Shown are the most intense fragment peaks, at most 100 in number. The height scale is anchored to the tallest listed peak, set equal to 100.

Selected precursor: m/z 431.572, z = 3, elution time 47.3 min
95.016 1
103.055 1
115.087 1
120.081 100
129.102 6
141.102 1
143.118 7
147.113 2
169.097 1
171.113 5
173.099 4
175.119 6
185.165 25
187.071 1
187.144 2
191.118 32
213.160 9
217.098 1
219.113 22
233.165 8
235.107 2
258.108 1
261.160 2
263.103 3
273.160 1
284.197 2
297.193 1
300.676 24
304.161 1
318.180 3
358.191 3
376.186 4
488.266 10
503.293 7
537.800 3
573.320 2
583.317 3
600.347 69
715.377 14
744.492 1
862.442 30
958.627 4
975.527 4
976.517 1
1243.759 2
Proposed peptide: FAVIFDPAKER [confident, 99%]
Elemental formula: C61H93N15O16; Calculated monoisotopic mass: 1291.6925 Da; Explained intensity: 93%
Ion assignments: imm(F) 120.081 | int PA-CO 141.102 | int AV-CO 143.118 | int PA 169.097 | int AV 171.113 | y1 175.119 | int VI-CO 185.165 | a2 191.118 | int VI 213.160 | b2 219.113 | int IF-CO 233.165 | int FD-CO 235.107 | int IF 261.160 | int FD 263.103 | int AVI 284.197 | int PAK 297.193 | y5^2+ 300.676 | y2 304.161 | b3 318.180 | y6^2+ 358.191 | int IFD 376.186 | y8^2+ 488.266 | y4 503.293 | y9^2+ 537.800 | y10^2+ 573.320 | y5-NH3 583.317 | y5 600.347 | y6 715.377 | y7 862.442 | y8 975.527

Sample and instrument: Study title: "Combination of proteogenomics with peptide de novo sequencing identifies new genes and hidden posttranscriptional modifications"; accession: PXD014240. organism=Sordaria macrospora. Sample conditions: strain: R19027 (wild type); genotype: wild type; genome: PRJNA391581; material: mycelium; time: 7 days; medium: BMM liquid medium; method: trypsin digestion, pH 8. Proteins were digested with trypsin.